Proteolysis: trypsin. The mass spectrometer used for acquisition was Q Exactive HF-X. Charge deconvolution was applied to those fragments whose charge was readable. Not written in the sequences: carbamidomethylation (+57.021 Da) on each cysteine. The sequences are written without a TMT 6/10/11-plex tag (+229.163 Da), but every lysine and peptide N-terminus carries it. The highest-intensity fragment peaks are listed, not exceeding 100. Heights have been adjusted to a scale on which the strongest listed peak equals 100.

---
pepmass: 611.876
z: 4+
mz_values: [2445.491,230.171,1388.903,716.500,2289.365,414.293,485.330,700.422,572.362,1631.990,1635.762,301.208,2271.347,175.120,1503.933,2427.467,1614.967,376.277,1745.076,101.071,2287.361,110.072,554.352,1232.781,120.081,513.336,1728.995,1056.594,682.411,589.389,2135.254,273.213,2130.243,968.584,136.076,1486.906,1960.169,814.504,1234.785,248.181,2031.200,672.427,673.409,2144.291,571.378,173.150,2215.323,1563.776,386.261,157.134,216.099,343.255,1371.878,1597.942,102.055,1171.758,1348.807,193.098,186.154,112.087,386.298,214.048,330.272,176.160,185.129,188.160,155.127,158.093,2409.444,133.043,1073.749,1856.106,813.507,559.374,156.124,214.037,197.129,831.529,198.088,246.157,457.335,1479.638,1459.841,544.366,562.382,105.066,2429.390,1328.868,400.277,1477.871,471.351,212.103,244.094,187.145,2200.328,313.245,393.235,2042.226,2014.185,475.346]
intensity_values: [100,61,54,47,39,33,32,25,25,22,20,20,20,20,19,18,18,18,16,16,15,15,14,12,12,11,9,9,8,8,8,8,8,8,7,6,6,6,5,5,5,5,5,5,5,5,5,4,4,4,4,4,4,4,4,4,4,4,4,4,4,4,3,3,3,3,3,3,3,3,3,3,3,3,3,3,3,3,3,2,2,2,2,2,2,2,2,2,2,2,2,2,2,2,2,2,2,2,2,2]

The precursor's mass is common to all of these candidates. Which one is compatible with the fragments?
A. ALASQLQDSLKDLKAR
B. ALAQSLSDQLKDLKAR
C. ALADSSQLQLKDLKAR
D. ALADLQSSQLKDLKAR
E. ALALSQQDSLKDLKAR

A fits best. Looking at matched b and y ions, we get 19 for A, 15 for B, 11 for C, 11 for D and 16 for E.

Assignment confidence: 99%
Annotation: 101.071: immonium Q; 112.087: immonium R-NH3; 157.134: internal LA-CO; 158.093: y1-NH3; 175.120: y1; 185.129: internal LA; 198.088: internal SQ-H2O; 216.099: internal SQ; 230.171: intact tag; 244.094: internal QD; 246.157: y2; 273.213: a1; 301.208: b1; 386.298: a2; 414.293: b2; 457.335: a3; 471.351: internal LK; 485.330: b3; 544.366: a4; 554.352: b4-H2O; 572.362: b4; 672.427: a5; 673.409: internal DSLK; 682.411: b5-H2O; 700.422: b5; 716.500: y4; 813.507: b6; 814.504: y5-NH3; 831.529: y5; 1056.594: b8; 1171.758: y6-NH3; 1371.878: y8-NH3; 1388.903: y8; 1486.906: y9-NH3; 1503.933: y9; 1614.967: y10-NH3; 1631.990: y10; 1728.995: b12; 1745.076: y11; 1856.106: y12-NH3; 1960.169: y13; 2014.185: y14-NH3; 2031.200: y14; 2144.291: y15